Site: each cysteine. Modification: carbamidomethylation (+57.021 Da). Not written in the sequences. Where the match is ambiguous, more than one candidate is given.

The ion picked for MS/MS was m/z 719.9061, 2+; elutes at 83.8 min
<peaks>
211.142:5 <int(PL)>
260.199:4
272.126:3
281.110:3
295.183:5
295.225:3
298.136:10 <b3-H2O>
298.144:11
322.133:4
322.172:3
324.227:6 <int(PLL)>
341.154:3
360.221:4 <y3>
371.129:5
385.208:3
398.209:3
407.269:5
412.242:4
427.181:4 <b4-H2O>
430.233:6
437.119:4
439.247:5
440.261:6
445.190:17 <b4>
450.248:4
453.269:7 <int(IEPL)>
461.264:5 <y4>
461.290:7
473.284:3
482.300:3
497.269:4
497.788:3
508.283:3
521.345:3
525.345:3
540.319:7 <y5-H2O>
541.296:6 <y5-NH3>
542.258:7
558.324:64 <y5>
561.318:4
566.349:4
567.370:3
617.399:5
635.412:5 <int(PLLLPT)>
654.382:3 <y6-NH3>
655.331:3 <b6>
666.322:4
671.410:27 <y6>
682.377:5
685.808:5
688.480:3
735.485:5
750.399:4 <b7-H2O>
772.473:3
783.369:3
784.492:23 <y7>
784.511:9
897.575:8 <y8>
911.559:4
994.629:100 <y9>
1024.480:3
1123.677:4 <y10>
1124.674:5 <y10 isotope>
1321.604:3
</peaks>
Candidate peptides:
- DSIEPLLLPTVNK: very strong
Calculated monoisotopic mass: 1437.8079 Da | Error: -7.1 ppm | Intensity explained: 63% | Backbone bonds with an ion: 8 of 12 | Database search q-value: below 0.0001 | Protein match: Protein mss51 (mss51, Q9UTB4) | Residues: 327-339 | Protein's organism: Schizosaccharomyces pombe | Order not fixed by the main ion series: D1-I3, V11-K13

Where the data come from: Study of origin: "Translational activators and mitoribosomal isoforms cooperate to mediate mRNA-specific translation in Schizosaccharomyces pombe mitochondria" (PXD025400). The sample was taken from Schizosaccharomyces pombe 927. Enzymatic digestion was performed using trypsin. Measurements were performed with timsTOF Pro as the instrument.